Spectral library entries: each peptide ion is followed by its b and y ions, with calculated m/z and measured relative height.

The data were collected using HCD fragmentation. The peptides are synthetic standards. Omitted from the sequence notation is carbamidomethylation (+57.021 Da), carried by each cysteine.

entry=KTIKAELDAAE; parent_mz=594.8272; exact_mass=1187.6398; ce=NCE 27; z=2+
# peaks
(148.06 872) <y1>|(219.10 799) <y2>|(230.15 70) <b2>|(290.13 134) <y3>
(336.21 9) <b6++>|(343.23 216) <b3>|(392.75 36) <b7++>|(405.16 54) <y4>
(450.26 219) <b8++>|(471.33 133) <b4>|(485.78 848) <b9++>|(518.25 51) <y5>
(521.30 1000) <b10++>|(542.37 145) <b5>|(647.29 27) <y6>|(671.41 120) <b6>
(718.33 34) <y7>|(784.49 182) <b7>|(846.42 72) <y8>|(899.52 245) <b8>
(959.50 104) <y9>|(970.56 542) <b9>|(1041.59 397) <b10>|(1060.55 163) <y10>

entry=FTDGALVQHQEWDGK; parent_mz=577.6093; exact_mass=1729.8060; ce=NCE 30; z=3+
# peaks
(147.11 205) <y1>|(204.13 465) <y2>|(249.12 303) <b2>|(319.16 161) <y3>
(505.24 114) <y4>|(514.23 38) <y8++>|(563.77 170) <y9++>|(620.31 224) <y10++>
(634.28 98) <y5>|(655.83 86) <y11++>|(684.34 508) <y12++>|(741.85 1000) <y13++>
(762.34 99) <y6>|(792.38 417) <y14++>|(899.40 289) <y7>|(969.48 106) <b9>
(1027.46 189) <y8>|(1126.53 140) <y9>

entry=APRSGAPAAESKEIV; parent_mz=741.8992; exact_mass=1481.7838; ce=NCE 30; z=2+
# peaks
(231.17 22) <y2>|(390.21 40) <b9++>|(454.73 31) <b10++>|(488.31 37) <y4>
(540.29 110) <b6>|(562.30 126) <b12++>|(575.34 55) <y5>|(626.82 1000) <b13++>
(683.36 657) <b14++>|(708.38 51) <b8>|(779.42 84) <b9>|(908.46 227) <b10>
(943.51 29) <y9>|(995.49 131) <b11>|(1123.59 47) <b12>

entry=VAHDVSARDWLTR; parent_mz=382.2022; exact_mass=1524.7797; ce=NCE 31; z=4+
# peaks
(154.59 20) <b3++>|(171.11 31) <b2>|(175.12 180) <y1>|(212.10 76) <b4++>
(276.17 245) <y2>|(308.17 54) <b3>|(389.25 69) <y3>|(423.20 144) <b4>
(423.73 38) <y6++>|(452.57 723) <y11+++>|(459.25 178) <y7++>|(476.24 532) <b9++>
(476.24 532) <y12+++>|(502.77 495) <y8++>|(552.30 369) <y9++>|(575.33 89) <y4>
(609.81 1000) <y10++>|(678.34 39) <y11++>|(690.36 55) <y5>

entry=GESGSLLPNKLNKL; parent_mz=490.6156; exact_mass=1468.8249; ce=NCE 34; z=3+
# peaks
(132.10 64) <y1>|(187.07 693) <b2>|(260.20 153) <y2>|(274.10 48) <b3>
(308.21 7) <y5++>|(331.12 11) <b4>|(365.23 23) <y6++>|(374.24 112) <y3>
(413.76 488) <y7++>|(470.30 198) <y8++>|(487.32 102) <y4>|(526.84 28) <y9++>
(570.36 44) <y10++>|(598.87 40) <y11++>|(615.42 105) <y5>|(642.39 85) <y12++>
(729.46 98) <y6>|(826.51 1000) <y7>|(939.60 127) <y8>|(1052.68 17) <y9>

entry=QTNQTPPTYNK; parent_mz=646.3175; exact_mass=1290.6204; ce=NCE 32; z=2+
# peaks
(147.11 47) <y1>|(230.11 99) <b2>|(261.16 118) <y2>|(344.16 115) <b3>
(360.19 16) <y6++>|(424.22 65) <y3>|(472.22 21) <b4>|(525.27 33) <y4>
(573.26 62) <b5>|(622.32 122) <y5>|(719.37 1000) <y6>|(820.42 184) <y7>
(868.42 7) <b8>|(948.48 17) <y8>|(1062.52 84) <y9>|(1163.57 21) <y10>

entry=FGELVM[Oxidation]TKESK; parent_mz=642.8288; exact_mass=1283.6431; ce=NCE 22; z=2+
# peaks
(205.10 196) <b2>|(234.14 1000) <y2>|(334.14 228) <b3>|(447.22 204) <b4>
(476.26 200) <y8++>|(540.78 581) <y9++>|(569.29 242) <y10++>|(569.78 133) <b10++>
(739.37 647) <y6>|(838.43 728) <y7>|(951.52 287) <y8>|(1051.51 701) <b9>

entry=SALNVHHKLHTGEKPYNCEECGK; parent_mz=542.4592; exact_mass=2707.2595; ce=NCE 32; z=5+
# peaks
(147.11 442) <y1>|(159.08 1000) <b2>|(204.13 377) <y2>|(364.16 580) <y3>
(493.21 237) <y4>|(578.72 221) <y9++>|(622.25 238) <y5>|(696.32 489) <y17+++>
(742.01 785) <y18+++>|(775.03 232) <y19+++>|(782.28 346) <y6>|(786.33 738) <y13++>
(813.04 217) <y20+++>|(896.32 332) <y7>|(911.40 164) <y15++>|(1156.44 424) <y9>

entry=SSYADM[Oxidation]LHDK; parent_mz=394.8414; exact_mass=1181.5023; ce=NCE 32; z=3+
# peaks
(147.11 1000) <y1>|(175.07 490) <b2>|(262.14 486) <y2>|(330.16 131) <y5++>
(387.68 223) <y6++>|(399.20 779) <y3>|(423.19 327) <y7++>|(504.73 107) <y8++>
(512.28 318) <y4>|(659.32 277) <y5>|(774.35 395) <y6>|(845.38 533) <y7>